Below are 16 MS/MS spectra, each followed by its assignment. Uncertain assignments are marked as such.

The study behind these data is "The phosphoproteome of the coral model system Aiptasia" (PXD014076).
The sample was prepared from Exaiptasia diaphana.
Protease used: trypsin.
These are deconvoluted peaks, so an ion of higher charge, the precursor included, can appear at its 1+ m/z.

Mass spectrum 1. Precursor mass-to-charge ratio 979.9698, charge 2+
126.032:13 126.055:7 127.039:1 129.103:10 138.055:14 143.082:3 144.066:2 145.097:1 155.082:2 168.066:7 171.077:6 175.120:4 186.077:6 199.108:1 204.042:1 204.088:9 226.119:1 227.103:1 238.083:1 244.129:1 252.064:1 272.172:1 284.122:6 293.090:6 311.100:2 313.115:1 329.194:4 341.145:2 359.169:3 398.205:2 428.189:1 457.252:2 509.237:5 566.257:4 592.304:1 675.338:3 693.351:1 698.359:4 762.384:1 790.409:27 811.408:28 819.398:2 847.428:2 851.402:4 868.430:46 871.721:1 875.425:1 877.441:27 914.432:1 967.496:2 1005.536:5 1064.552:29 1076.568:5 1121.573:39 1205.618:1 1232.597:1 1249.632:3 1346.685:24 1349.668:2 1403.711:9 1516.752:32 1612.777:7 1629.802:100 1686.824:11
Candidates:
- GNTGP[Oxidation]P[Oxidation]GPQGPVGP[Oxidation]P[Oxidation]GAQGPR (leaning)
Annotation: y1 = 175.12; y2 = 272.17; y3 = 329.19; y4 = 457.25; y7 = 698.36; y8 = 811.41; y9 = 868.43; y10 = 967.50; y11 = 1064.55; y12 = 1121.57; y13 = 1249.63; y14 = 1346.69; y15 = 1403.71; y16 = 1516.75; y17 = 1629.80; y18 = 1686.82; y9-NH3 = 851.40; y13-NH3 = 1232.60; b4-NH3 = 313.12; int GP[Oxidation]-CO = 143.08; int GP = 155.08; int GP[Oxidation] = 171.08; int P[Oxidation]P[Oxidation]-CO = 199.11; int PQ = 226.12; int P[Oxidation]P[Oxidation] = 227.10; int GP[Oxidation]P[Oxidation] = 284.12; int GP[Oxidation]P[Oxidation]G = 341.15; int P[Oxidation]P[Oxidation]GPQ = 509.24; int P[Oxidation]P[Oxidation]GPQG = 566.26

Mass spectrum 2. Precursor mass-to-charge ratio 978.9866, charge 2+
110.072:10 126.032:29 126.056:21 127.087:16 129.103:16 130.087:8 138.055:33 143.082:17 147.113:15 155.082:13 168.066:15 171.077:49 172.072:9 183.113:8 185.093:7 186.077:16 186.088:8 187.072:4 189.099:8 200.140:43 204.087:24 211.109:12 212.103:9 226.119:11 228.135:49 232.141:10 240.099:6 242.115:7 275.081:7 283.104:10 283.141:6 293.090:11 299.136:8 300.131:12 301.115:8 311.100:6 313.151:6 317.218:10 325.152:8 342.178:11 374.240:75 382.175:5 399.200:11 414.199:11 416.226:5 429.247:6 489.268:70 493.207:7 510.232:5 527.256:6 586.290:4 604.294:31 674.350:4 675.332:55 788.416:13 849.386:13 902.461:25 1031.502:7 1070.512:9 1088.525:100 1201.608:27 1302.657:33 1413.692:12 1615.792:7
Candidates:
- NLNGQQTLGENIADN[Deamidated]GGIK (confident)
Calculated monoisotopic mass: 1955.9548 Da; Intensity explained: 65%; Backbone bonds with an ion: 16 of 18; Source protein: Endothelin-converting enzyme 1 (A0A913Y2U5); Residues: 656-674
Annotation: y1 = 147.11; y3 = 317.22; y4 = 374.24; y5 = 489.27; y6 = 604.29; y7 = 675.33; y8 = 788.42; y9 = 902.46; y10 = 1031.50; y11 = 1088.53; y12 = 1201.61; y13 = 1302.66; y16 = 1615.79; b2 = 228.14; b3 = 342.18; b4 = 399.20; b5 = 527.26; y1-H2O = 129.10; y1-NH3 = 130.09; y6-H2O = 586.29; y11-H2O = 1070.51; y14-NH3 = 1413.69; b2-NH3 = 211.11; b3-NH3 = 325.15; b4-NH3 = 382.18; b5-NH3 = 510.23; a2 = 200.14; int NG = 172.07; int GQ = 186.09; int GE = 187.07; int GEN-H2O = 283.10; int NGQ = 300.13; int GEN = 301.12; int LGEN = 414.20

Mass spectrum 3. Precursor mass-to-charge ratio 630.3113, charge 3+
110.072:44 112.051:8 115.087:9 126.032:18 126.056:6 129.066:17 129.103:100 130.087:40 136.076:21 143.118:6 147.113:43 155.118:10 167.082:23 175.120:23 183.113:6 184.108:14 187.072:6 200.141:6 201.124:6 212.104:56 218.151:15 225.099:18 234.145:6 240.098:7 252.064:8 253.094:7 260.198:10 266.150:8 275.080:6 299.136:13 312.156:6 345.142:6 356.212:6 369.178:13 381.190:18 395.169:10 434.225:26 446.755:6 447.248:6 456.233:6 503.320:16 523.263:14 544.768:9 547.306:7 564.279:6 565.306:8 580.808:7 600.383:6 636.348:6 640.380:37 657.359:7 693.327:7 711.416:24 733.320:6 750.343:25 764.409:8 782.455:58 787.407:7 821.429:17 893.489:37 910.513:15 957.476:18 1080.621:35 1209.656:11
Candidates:
- PNSTS[Phospho]LEGLQAAHDKIK (tentative)
- PNST[Phospho]SLEGLQAAHDKIK (doubtful)
- PNS[Phospho]TSLEGLQAAHDKIK (doubtful)
Source protein: LIM zinc-binding domain-containing protein (A0A913WS59); Residues: 224-240
Annotation, taking the likeliest candidate: y1 = 147.11; y2 = 260.20; y4 = 503.32; y5 = 640.38; y6 = 711.42; y6²⁺ = 356.21; y7 = 782.46; y8 = 910.51; y10 = 1080.62; y11 = 1209.66; b2 = 212.10; b3 = 299.14; y1-H2O = 129.10; y1-NH3 = 130.09; y8-NH3 = 893.49; y8-H2O²⁺ = 446.76; y8-NH3²⁺ = 447.25; a2 = 184.11; int EG = 187.07; int HD-CO = 225.10; int HD = 253.09; int HDK = 381.19; int AAHD = 395.17; imm H = 110.07

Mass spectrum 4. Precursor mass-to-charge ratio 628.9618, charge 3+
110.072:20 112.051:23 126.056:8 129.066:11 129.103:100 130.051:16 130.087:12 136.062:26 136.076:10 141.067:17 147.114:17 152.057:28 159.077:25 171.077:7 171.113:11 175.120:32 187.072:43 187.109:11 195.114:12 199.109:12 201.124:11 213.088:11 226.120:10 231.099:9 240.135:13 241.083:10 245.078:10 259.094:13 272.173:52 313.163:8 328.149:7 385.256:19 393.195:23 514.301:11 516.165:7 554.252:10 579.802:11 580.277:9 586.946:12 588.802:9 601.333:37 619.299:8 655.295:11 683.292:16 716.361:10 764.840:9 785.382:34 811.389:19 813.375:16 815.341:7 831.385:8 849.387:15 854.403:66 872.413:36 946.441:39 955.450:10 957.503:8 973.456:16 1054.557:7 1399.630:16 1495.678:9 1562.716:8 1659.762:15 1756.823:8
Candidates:
- GAPPTEEEKPTEDKDEL (fairly confident)
Calculated monoisotopic mass: 1883.8636 Da; Intensity explained: 11%; Backbone bonds with an ion: 6 of 16; Source protein: Uncharacterized protein (A0A913YB00); Residues: 660-676
Annotation: y5 = 619.30; y7 = 849.39; y8 = 946.44; y13 = 1562.72; y14 = 1659.76; y15 = 1756.82; b2 = 129.07; b3 = 226.12; y7-H2O = 831.39

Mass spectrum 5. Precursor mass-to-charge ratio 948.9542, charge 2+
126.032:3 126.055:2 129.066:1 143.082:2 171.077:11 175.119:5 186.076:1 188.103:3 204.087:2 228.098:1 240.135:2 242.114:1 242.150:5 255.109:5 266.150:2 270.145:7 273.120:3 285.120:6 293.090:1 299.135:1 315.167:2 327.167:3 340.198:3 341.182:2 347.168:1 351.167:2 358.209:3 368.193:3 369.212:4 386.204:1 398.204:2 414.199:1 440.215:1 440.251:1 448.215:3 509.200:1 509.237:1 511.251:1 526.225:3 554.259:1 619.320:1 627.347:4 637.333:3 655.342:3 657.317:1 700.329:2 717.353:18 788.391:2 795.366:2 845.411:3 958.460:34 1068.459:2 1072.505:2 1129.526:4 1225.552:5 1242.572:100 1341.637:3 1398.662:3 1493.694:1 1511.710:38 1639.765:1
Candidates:
- GSIGAP[Oxidation]GVP[Oxidation]GNP[Oxidation]GAP[Oxidation]GVTGDR (leaning)
Annotation: y1 = 175.12; y3 = 347.17; y4 = 448.22; y7 = 717.35; y8 = 788.39; y9 = 845.41; y10 = 958.46; y11 = 1072.51; y12 = 1129.53; y13 = 1242.57; y14 = 1341.64; y15 = 1398.66; y16 = 1511.71; y18 = 1639.77; b4 = 315.17; b5 = 386.20; b8 = 655.34; y2-NH3 = 273.12; y7-NH3 = 700.33; y13-NH3 = 1225.55; y16-H2O = 1493.69; b3-H2O = 240.14; b5-H2O = 368.19; b8-H2O = 637.33; a5 = 358.21; a8 = 627.35; int GA = 129.07; int P[Oxidation]G-CO = 143.08; int P[Oxidation]G = 171.08; int NP[Oxidation] = 228.10; int GAP[Oxidation] = 242.11; int IGA = 242.15; int P[Oxidation]GV = 270.15; int P[Oxidation]GN = 285.12; int GAP[Oxidation]G = 299.14; int GVP[Oxidation]G = 327.17; int AP[Oxidation]GV = 341.18; int P[Oxidation]GVP[Oxidation]G = 440.22; int P[Oxidation]GAP[Oxidation]GV = 511.25; int P[Oxidation]GNP[Oxidation]GA = 526.23; int P[Oxidation]GVP[Oxidation]GN = 554.26

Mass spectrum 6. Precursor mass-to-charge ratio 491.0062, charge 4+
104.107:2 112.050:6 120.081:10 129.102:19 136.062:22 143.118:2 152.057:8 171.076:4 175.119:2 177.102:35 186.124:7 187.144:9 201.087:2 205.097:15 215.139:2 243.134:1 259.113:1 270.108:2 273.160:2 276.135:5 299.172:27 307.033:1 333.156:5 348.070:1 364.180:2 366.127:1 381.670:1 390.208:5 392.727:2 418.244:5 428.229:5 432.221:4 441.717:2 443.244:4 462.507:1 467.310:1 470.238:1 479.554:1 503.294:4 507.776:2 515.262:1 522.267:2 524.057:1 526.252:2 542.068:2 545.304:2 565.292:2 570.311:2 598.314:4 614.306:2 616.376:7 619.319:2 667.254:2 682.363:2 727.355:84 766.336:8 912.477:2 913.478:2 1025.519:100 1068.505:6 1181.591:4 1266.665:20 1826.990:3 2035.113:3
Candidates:
- KRLS[Phospho]LTLEEQHIQER via the M+1 peak (leaning)
- KRLSLT[Phospho]LEEQHIQER via the M+1 peak (doubtful)
Source protein: non-specific serine/threonine protein kinase (A0A913WT59)
Annotation, taking the likeliest candidate: y1 = 175.12; y3 = 432.22; y4 = 545.30; y4²⁺ = 273.16; y5 = 682.36; y7²⁺ = 470.24; y8 = 1068.51; y9 = 1181.59; b4 = 565.29; b6²⁺ = 390.21; b4-H3PO4 = 467.31

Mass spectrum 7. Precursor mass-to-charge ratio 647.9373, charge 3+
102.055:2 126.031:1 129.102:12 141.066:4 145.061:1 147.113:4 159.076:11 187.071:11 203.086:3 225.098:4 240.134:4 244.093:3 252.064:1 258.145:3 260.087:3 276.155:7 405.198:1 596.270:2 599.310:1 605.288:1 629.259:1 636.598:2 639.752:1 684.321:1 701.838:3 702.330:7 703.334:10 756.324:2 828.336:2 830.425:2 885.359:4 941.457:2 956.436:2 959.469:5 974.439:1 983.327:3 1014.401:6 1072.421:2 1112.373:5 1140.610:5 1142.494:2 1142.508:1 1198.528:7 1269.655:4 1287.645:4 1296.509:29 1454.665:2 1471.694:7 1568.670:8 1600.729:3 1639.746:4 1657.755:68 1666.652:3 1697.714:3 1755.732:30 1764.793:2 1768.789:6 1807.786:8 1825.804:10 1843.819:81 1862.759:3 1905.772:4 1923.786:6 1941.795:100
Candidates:
- GEGES[Phospho]DKAEEKPAEEEK (confident)
Calculated monoisotopic mass: 1940.7888 Da; Intensity explained: 59%; Backbone bonds with an ion: 10 of 16; Source protein: Failed axon connections protein (A0A913XQ18); Residues: 328-344
Annotation: y1 = 147.11; y2 = 276.16; y3 = 405.20; y6 = 702.33; y7 = 830.43; y8 = 959.47; y11 = 1287.65; y12²⁺ = 701.84; y15 = 1755.73; b2 = 187.07; b3 = 244.09; b9 = 983.33; b10 = 1112.37; b15 = 1666.65; y1-H2O = 129.10; y2-H2O = 258.15; y6-H2O = 684.32; y8-H2O = 941.46; y13-H3PO4 = 1471.69; y14-H3PO4 = 1600.73; y15-H3PO4 = 1657.76; b9-H3PO4 = 885.36; b10-H3PO4 = 1014.40; b11-H3PO4 = 1142.49; b15-H3PO4 = 1568.67; b16-H3PO4 = 1697.71; a2 = 159.08; p = 1941.80; imm E = 102.06

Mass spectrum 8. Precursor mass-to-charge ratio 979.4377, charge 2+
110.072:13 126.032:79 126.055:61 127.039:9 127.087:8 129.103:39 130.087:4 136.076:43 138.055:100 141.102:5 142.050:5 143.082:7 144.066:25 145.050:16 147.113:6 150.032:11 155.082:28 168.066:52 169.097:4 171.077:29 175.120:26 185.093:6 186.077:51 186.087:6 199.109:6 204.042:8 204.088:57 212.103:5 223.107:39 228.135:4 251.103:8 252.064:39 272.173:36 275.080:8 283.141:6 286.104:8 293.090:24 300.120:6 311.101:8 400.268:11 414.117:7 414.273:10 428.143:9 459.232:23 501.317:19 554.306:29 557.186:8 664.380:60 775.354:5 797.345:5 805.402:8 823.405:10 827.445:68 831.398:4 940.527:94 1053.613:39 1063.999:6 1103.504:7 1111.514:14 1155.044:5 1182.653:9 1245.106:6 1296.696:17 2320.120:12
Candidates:
- SYDS[Phospho]ENEILYYTKPR (leaning)
- S[Phospho]YDSENEILYYTKPR (doubtful)
Source protein: Uncharacterized protein (A0A913Y6X3); Residues: 474-488
Annotation, taking the likeliest candidate: y1 = 175.12; y2 = 272.17; y3 = 400.27; y4 = 501.32; y5 = 664.38; y6 = 827.45; y7 = 940.53; y8 = 1053.61; y9 = 1182.65; y10 = 1296.70; b2 = 251.10; y13-H3PO4²⁺ = 805.40; a2 = 223.11; imm Y = 136.08

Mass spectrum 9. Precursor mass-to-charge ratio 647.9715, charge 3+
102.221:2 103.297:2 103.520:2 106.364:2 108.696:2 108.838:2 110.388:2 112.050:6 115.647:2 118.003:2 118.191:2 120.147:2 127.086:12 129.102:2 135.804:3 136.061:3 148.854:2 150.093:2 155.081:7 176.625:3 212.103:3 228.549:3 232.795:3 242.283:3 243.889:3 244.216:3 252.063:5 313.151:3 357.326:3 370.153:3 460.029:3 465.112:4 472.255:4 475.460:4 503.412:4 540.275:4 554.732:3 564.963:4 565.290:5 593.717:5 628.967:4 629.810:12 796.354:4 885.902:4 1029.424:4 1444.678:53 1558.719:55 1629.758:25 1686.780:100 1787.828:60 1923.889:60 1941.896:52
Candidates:
- GPTGANGEEGEVGSP[Oxidation]GAAGRR (doubtful)
Annotation: y10²⁺ = 472.26; y12²⁺ = 565.29; y13²⁺ = 629.81; y15 = 1444.68; y16 = 1558.72; y17 = 1629.76; y18 = 1686.78; y19 = 1787.83; y20³⁺ = 628.97; b2 = 155.08; b4 = 313.15; y19-NH3²⁺ = 885.90; a2 = 127.09; p = 1941.90

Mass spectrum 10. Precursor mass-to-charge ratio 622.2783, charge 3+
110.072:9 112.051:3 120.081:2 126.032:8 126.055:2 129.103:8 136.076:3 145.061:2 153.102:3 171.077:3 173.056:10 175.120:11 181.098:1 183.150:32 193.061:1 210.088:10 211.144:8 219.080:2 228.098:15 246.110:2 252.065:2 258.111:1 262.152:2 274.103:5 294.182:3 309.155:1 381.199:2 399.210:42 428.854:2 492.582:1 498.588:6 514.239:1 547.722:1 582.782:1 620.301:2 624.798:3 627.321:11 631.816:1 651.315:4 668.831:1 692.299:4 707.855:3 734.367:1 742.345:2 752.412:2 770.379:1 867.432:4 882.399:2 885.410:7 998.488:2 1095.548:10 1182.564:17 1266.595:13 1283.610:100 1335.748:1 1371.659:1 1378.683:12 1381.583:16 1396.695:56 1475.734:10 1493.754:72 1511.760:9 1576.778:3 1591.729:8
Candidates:
- DGTPLTGSRAS[Phospho]DLDHSR (tentative)
- DGTPLTGS[Phospho]RASDLDHSR (doubtful)
- DGT[Phospho]PLTGSRASDLDHSR (doubtful)
Annotation, taking the likeliest candidate: y1 = 175.12; y2 = 262.15; y3 = 399.21; y4 = 514.24; y5 = 627.32; y6 = 742.35; y12 = 1381.58; y14 = 1591.73; b2 = 173.06; b3 = 274.10; y3-H2O = 381.20; y8-H3PO4 = 882.40; y11-H3PO4 = 1182.56; y12-H3PO4 = 1283.61; y13-H3PO4 = 1396.70; y14-H3PO4 = 1493.75; b9-H2O = 867.43; a2 = 145.06; a3 = 246.11; int PL-CO = 183.15; int PL = 211.14; imm H = 110.07

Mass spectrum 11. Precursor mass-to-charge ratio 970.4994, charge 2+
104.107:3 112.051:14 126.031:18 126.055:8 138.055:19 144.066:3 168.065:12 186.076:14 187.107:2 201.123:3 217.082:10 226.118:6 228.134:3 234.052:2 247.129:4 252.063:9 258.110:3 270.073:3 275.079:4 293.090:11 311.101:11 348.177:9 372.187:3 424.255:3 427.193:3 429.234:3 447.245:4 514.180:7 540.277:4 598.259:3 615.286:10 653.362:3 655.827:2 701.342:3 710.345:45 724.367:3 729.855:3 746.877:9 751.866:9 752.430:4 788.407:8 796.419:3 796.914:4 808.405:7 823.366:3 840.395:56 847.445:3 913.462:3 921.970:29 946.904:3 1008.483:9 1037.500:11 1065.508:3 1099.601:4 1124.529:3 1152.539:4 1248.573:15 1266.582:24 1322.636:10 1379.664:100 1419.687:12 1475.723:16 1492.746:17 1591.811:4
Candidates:
- KGSNNNPQPAGSNILVTDL via the M+1 peak (confident)
Calculated monoisotopic mass: 1937.9807 Da; Intensity explained: 55%; Backbone bonds with an ion: 10 of 18
Annotation: y2 = 247.13; y3 = 348.18; y4 = 447.25; y11 = 1099.60; b6 = 615.29; b8 = 840.40; b10 = 1008.48; b11 = 1065.51; b12 = 1152.54; b13 = 1266.58; b14 = 1379.66; b15 = 1492.75; b15²⁺ = 746.88; b16 = 1591.81; b16²⁺ = 796.42; y4-H2O = 429.23; b6-NH3 = 598.26; b8-NH3 = 823.37; b13-H2O = 1248.57; b15-NH3 = 1475.72; a11 = 1037.50; a12 = 1124.53; int VT = 201.12; int TD = 217.08; int PQ = 226.12; int NI = 228.13; int GSNI = 372.19; int PAGSN = 427.19; int PAGSNI = 540.28; b16²⁺ M+1 = 796.91

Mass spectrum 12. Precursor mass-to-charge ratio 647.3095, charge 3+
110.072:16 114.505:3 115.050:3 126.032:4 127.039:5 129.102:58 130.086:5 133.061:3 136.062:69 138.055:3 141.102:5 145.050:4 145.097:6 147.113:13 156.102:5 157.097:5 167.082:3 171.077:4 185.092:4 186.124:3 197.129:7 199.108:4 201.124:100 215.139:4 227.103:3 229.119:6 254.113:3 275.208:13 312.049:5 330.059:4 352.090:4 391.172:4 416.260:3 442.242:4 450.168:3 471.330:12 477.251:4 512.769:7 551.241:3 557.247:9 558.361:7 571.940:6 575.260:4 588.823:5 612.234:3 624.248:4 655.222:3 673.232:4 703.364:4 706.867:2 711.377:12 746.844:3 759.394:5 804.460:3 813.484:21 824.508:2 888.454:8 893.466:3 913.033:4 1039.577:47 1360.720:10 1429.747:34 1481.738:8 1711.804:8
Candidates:
- DIPSS[Phospho]PSHPEGPTSPVKK (leaning)
- DIPS[Phospho]SPSHPEGPTSPVKK (doubtful)
Source protein: RanBD1 domain-containing protein (A0A913XQP7); Residues: 85-102
Annotation, taking the likeliest candidate: y1 = 147.11; y2 = 275.21; y4 = 471.33; y5 = 558.36; y8 = 813.48; y10 = 1039.58; y11²⁺ = 588.82; y13 = 1360.72; y16 = 1711.80; b2 = 229.12; y1-H2O = 129.10; y1-NH3 = 130.09; y14-H3PO4 = 1429.75; a2 = 201.12; int PS-CO = 157.10; int PS-H2O = 167.08; int PS = 185.09; int PV = 197.13; int PT = 199.11; int PE = 227.10; int PSS[Phospho] = 352.09; int PSS[Phospho]PSH = 673.23; imm H = 110.07

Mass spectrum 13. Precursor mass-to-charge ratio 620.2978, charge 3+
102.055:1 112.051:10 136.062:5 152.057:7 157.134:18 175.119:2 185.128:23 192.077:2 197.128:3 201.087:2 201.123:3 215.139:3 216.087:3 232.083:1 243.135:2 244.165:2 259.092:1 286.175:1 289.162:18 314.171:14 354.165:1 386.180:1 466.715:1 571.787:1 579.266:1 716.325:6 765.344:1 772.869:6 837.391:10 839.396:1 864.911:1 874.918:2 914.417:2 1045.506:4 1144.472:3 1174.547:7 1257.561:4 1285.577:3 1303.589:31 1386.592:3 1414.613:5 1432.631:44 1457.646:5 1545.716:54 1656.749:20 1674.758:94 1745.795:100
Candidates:
- IAELEEELENERN[Deamidated]NR (leaning)
- IAELEEELEN[Deamidated]ERNNR (doubtful)
Annotation, taking the likeliest candidate: y1 = 175.12; y2 = 289.16; y7²⁺ = 466.72; y8 = 1045.51; y9 = 1174.55; y10 = 1303.59; y11 = 1432.63; y12 = 1545.72; y13 = 1674.76; y14 = 1745.80; b2 = 185.13; b3 = 314.17; y3-H2O = 386.18; y7-H2O = 914.42; y9-NH3²⁺ = 579.27; y10-H2O = 1285.58; y11-H2O = 1414.61; y13-H2O = 1656.75; a2 = 157.13; a3 = 286.18; int AE = 201.09; int EL-CO = 215.14; int EL = 243.14; int EE = 259.09; imm E = 102.06

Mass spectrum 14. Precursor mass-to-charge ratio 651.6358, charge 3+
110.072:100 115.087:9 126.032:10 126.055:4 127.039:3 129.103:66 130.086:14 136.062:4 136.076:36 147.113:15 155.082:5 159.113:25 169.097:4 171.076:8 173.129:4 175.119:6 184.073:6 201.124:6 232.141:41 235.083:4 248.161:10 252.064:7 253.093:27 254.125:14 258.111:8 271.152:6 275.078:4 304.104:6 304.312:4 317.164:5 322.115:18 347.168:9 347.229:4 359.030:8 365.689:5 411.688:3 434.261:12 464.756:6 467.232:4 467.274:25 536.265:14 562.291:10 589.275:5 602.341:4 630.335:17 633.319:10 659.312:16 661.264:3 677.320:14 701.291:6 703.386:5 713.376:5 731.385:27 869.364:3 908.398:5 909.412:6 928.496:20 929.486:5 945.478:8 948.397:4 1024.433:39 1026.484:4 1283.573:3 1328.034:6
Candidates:
- HDS[Phospho]PAVSLHEEHVSVTK via the M+1 peak (fairly confident)
Calculated monoisotopic mass: 1950.8837 Da; Intensity explained: 42%; Backbone bonds with an ion: 7 of 16; Source protein: Inhibitor of growth protein (A0A913YZZ8); Residues: 124-140
Annotation: y1 = 147.11; y2 = 248.16; y3 = 347.23; y4 = 434.26; y11²⁺ = 633.32; b2 = 253.09; b9 = 1024.43; y1-H2O = 129.10; y1-NH3 = 130.09; b2-H2O = 235.08; b3-H3PO4 = 322.12; b6-H3PO4 = 589.28; b8-H2O = 869.36; b12-H2O²⁺ = 701.29; int SLHE = 467.23; imm H = 110.07

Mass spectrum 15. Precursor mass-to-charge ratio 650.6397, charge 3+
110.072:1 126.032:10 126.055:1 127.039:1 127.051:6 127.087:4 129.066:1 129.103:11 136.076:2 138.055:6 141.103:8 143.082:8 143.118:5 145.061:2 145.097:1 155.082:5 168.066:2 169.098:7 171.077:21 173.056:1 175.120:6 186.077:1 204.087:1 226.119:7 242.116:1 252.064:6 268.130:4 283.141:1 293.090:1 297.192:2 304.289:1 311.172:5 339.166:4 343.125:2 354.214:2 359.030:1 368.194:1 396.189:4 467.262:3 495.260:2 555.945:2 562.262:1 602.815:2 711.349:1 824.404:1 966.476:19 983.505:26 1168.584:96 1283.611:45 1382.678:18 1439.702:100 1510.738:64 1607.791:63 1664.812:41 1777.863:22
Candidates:
- GDP[Oxidation]GPAGVDGQP[Oxidation]GGP[Oxidation]GTRGPR (leaning)
Annotation: y1 = 175.12; y10 = 983.51; y12 = 1168.58; y13 = 1283.61; y14 = 1382.68; y15 = 1439.70; y16 = 1510.74; y17 = 1607.79; y18 = 1664.81; y19 = 1777.86; b2 = 173.06; b4 = 343.13; y10-NH3 = 966.48; y15-H2O²⁺ = 711.35; y18-NH3²⁺ = 824.40; a2 = 145.06; int GP-CO = 127.09; int AG = 129.07; int PA-CO = 141.10; int P[Oxidation]G-CO = 143.08; int GP = 155.08; int PA = 169.10; int P[Oxidation]G = 171.08; int GPA = 226.12; int QP[Oxidation] = 242.12; int P[Oxidation]GP = 268.13; int GPAG = 283.14; int P[Oxidation]GPA = 339.17; int P[Oxidation]GPAG = 396.19; int P[Oxidation]GPAGV = 495.26

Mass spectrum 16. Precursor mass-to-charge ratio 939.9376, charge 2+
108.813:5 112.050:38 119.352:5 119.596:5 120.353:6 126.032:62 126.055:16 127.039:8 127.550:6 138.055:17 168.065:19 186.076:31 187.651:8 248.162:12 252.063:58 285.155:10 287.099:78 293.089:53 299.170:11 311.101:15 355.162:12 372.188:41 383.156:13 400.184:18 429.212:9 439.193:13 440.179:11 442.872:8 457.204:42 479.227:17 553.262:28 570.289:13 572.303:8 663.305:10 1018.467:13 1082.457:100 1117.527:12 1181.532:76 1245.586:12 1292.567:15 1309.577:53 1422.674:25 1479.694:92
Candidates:
- NGN[Deamidated]IGIQVNDNM[Oxidation]IC[Carbamidomethyl]ATK (tentative)
- N[Deamidated]GNIGIQVNDNM[Oxidation]IC[Carbamidomethyl]ATK (tentative)
Annotation, taking the likeliest candidate: y2 = 248.16; y4 = 479.23; y9 = 1082.46; y10 = 1181.53; y11 = 1309.58; y12 = 1422.67; y13 = 1479.69; b3 = 287.10; b4 = 400.18; b5 = 457.20; b6 = 570.29; y9-CH4SO = 1018.47; y10-CH4SO = 1117.53; y11-CH4SO = 1245.59; y11-NH3 = 1292.57; b4-NH3 = 383.16; b5-H2O = 439.19; b5-NH3 = 440.18; b6-NH3 = 553.26; a4 = 372.19; a5 = 429.21; int GIQ = 299.17